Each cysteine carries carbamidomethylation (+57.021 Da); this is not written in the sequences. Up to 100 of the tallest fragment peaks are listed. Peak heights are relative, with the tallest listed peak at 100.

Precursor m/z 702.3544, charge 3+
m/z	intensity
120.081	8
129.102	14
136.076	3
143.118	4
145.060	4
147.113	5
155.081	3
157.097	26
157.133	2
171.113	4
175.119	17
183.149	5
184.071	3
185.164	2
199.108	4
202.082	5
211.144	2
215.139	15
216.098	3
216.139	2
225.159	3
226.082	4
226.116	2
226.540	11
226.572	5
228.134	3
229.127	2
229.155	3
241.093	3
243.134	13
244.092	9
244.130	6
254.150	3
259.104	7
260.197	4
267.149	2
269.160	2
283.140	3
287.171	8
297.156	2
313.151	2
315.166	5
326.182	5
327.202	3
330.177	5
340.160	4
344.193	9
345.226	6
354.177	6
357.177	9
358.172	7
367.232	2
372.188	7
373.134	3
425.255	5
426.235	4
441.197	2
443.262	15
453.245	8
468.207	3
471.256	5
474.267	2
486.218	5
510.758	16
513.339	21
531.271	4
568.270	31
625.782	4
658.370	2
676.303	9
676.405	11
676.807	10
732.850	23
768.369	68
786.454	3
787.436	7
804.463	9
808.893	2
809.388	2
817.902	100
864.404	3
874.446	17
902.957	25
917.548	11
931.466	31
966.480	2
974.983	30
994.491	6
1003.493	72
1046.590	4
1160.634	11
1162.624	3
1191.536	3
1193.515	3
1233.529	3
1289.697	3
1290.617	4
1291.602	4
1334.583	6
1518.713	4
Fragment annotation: {"y1 +R": 175.119, "y3 +VA": 345.226, "y4 +E": 474.267, "y5(2+) +V": 287.171, "y7 +CM": 864.404, "y8(2+) +R": 510.758, "y9(2+) +D": 568.270, "y10(2+) +D": 625.782, "y11(2+) +T": 676.303, "y12(2+) +I": 732.850, "y13(2+) +A": 768.369, "y14(2+) +V": 817.902, "y15(2+) +I": 874.446, "y16(2+) +G": 902.957, "y17(2+) +G": 931.466, "y18(2+) +S": 974.983, "y19(2+) +G": 1003.493, "b2 +VG": 157.097, "b3 +S": 244.130, "b5 +GG": 358.172, "b6 +I": 471.256, "y2-NH3": 229.127, "y10-NH3": 1233.529, "y11-NH3": 1334.583, "y13-NH3": 1518.713, "y14-H2O(2+)": 808.893, "y14-NH3(2+)": 809.388, "y19-H2O(2+)": 994.491, "b3-H2O": 226.116, "b4-H2O": 283.140, "b5-H2O": 340.160, "b6-H2O": 453.245, "a2": 129.102, "a5": 330.177, "a6": 443.262, "GI-CO internal": 143.118, "GS internal": 145.060, "GI internal": 171.113, "GSG-H2O internal": 184.071, "GSG internal": 202.082, "IT internal": 215.139, "GGI internal": 228.134, "GSGG internal": 259.104, "SGGI internal": 315.166, "GGIV internal": 327.202, "y11(2+) M+1": 676.807}
Sequences that fit:
* VGSGGIVAITDDRCMVEVAR: 0.99
Modified residues: only the fixed ones
Calculated monoisotopic mass: 2104.0405 Da
Organism: Fervidobacterium pennivorans
Cleavage: one end was not made by the enzyme
Order not fixed by the main ion series: C14-M15, V18-A19

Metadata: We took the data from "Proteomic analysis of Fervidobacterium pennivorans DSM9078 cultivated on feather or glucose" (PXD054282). The sample is from Fervidobacterium pennivorans DSM 9078. Experimental condition: strain: DSM 9078; genome: CP003260. Peptides were generated by digestion with trypsin. Instrument for these spectra: Orbitrap Exploris 480.